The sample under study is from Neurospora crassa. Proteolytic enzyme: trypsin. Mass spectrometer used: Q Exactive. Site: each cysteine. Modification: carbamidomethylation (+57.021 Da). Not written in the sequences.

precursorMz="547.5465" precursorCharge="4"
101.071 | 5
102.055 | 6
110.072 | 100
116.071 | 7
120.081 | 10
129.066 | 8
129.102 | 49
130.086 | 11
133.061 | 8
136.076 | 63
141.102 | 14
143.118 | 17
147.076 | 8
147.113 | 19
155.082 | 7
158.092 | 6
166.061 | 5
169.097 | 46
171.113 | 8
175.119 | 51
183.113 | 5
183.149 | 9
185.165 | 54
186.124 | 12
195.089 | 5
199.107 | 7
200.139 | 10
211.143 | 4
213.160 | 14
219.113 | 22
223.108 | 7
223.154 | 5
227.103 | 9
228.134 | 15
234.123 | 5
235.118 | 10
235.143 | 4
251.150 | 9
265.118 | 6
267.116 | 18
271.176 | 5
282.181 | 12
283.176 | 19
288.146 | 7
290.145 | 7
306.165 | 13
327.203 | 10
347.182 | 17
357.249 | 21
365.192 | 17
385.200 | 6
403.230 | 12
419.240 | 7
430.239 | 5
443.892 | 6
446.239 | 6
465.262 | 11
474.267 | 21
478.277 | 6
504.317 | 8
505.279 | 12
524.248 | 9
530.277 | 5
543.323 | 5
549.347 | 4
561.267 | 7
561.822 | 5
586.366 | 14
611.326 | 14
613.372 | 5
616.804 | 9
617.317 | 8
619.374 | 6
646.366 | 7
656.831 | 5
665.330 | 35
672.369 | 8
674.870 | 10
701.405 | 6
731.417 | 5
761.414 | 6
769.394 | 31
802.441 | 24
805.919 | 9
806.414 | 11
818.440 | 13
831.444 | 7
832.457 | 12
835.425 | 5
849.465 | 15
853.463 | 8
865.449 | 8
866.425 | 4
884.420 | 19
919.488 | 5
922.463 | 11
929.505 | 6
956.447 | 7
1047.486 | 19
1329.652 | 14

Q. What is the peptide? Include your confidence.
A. VINLHPALPGKYDGTHAIDR (prob. 99%)

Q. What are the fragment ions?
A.
110.072	Imm-H
136.076	Imm-Y
141.102	internal PA-CO
155.082	internal PG
158.092	y1-NH3+
169.097	internal PA
175.119	y1+
183.149	internal LP-CO
185.165	a2+
186.124	internal GK
200.139	internal IN-CO
211.143	internal LP
213.160	b2+
223.154	internal LH-CO
228.134	internal IN
235.118	internal HP
251.150	internal LH
282.181	internal PAL
283.176	internal PGK
290.145	y2+
306.165	y5++
327.203	b3+
365.192	internal NLH
385.200	y7++
403.230	y3+
419.240	internal LHPA
443.892	y12+++
446.239	internal PGKY
474.267	y4+
478.277	internal INLH
524.248	y9++
561.267	internal PGKYD
611.326	y5+
616.804	y11++
665.330	y12++
769.394	y7+
805.919	y15++
806.414	y15++ 13C
865.449	y16-H2O++
884.420	y8+
1047.486	y9+
1329.652	y12+

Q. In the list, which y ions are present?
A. y1, y2, y3, y4, y5, y7, y8, y9, y11, y12 and y15.

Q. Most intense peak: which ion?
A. m/z 110.072 is assigned as Imm-H, that is, the immonium ion of histidine.

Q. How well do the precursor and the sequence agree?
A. Theoretical m/z = 547.5472, thus error = -1.3 ppm.